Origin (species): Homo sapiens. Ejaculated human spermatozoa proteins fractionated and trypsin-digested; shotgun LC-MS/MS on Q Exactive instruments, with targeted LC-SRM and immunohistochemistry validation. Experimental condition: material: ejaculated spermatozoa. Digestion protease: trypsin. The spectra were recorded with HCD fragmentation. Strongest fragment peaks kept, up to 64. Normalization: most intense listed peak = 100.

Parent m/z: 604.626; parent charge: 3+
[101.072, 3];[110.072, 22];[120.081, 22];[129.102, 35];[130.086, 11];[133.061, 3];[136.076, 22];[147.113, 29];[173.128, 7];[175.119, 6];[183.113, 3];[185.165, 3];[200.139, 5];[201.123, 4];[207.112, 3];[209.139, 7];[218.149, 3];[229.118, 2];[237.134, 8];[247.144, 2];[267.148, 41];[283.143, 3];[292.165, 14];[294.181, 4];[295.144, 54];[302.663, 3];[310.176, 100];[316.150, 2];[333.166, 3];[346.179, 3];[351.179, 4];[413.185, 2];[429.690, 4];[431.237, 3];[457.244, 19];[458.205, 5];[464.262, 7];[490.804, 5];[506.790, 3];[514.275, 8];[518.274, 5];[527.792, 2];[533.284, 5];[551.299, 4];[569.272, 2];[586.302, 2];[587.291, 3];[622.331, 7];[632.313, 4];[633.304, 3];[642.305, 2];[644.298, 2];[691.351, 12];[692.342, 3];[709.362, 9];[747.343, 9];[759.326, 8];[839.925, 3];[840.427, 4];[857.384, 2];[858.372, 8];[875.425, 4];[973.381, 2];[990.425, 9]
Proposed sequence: HVNLSASLDQN(+0.98)NSHFK (low, 55%); alternatively HVNLSASLDQNN(+0.98)SHFK (low, 45%)
Too few site-determining ions to place the modification firmly.
Species: Homo sapiens
Interpreted peaks under the best match: {"101.07": "Q immonium", "110.07": "H immonium", "120.08": "F immonium", "129.10": "y(1)-H2O", "130.09": "y(1)-NH3", "147.11": "y(1)", "173.13": "internal LS-CO", "183.11": "internal LS-H2O", "201.12": "internal LS", "209.14": "a(2)", "229.12": "internal LD", "237.13": "b(2)", "267.15": "b(5)-H2O(2+)", "294.18": "y(2)", "302.66": "b(6)-H2O(2+)", "316.15": "internal SLD", "333.17": "b(3)-H2O", "346.18": "b(7)-H2O(2+)", "351.18": "b(3)", "429.69": "y(7)-NH3(2+)", "431.24": "y(3)", "464.26": "b(4)", "518.27": "y(4)", "533.28": "b(5)-H2O", "551.30": "b(5)", "622.33": "b(6)", "632.31": "y(5)", "691.35": "b(7)-H2O", "692.34": "b(7)-NH3", "709.36": "b(7)", "747.34": "y(6)", "857.38": "y(7)-H2O", "858.37": "y(7)-NH3", "990.43": "y(8)"}